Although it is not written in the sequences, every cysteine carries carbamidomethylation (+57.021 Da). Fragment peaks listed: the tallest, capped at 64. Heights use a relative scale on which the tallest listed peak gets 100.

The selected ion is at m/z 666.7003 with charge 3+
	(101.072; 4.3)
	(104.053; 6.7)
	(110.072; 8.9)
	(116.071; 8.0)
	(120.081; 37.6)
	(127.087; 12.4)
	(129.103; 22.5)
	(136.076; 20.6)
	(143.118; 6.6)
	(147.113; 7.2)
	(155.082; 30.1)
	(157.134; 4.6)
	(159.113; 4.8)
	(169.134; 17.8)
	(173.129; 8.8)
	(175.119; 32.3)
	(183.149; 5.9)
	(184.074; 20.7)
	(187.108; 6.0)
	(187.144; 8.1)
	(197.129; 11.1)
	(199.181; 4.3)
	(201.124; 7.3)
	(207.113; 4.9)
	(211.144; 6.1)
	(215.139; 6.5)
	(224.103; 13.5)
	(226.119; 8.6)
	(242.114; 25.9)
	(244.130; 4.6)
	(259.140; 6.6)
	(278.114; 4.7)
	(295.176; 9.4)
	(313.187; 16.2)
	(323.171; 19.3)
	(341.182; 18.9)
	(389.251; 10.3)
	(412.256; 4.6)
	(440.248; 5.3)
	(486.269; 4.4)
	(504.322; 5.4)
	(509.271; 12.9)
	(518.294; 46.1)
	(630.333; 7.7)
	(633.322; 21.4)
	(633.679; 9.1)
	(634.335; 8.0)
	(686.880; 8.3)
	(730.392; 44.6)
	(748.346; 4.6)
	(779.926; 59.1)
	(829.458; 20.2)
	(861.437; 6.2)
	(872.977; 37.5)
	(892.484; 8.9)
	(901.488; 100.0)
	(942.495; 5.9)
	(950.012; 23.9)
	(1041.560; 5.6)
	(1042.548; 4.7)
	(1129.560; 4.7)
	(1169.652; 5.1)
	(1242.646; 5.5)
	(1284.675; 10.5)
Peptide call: VPGSVVSLIERLDDELTR (firm)
PTMs: none
Formula: C86H148N24O30
Calculated monoisotopic mass: 1997.0793 Da
Taxon: Neurospora crassa
Precursor neutral mass: 1997.079 Da
Marked peaks: 175.119 is y1, 389.251 is y3, 518.294 is y4, 633.322 is y5, 748.346 is y6, 861.437 is y7, 509.271 is y8^2+, 630.333 is y10^2+, 686.880 is y11^2+, 730.392 is y12^2+, 779.926 is y13^2+, 829.458 is y14^2+, 872.977 is y15^2+, 901.488 is y16^2+, 950.012 is y17^2+, 633.679 is y17^3+, 197.129 is b2, 341.182 is b4, 440.248 is b5, 259.140 is y2-NH3, 892.484 is y16-H2O^2+, 323.171 is b4-H2O, 169.134 is a2, 313.187 is a4, 412.256 is a5, 127.087 is internal-PG-CO, 155.082 is internal-PG, 159.113 is internal-SV-CO, 173.129 is internal-SL-CO, 187.108 is internal-SV, 187.144 is internal-LT-CO, 201.124 is internal-SL, 215.139 is internal-LT, 224.103 is internal-PGS-H2O, 226.119 is internal-GSV-H2O, 242.114 is internal-PGS, 244.130 is internal-GSV

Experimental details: Species of origin: Neurospora crassa. Proteins were proteolysed with trypsin. Spectrometer: Q Exactive.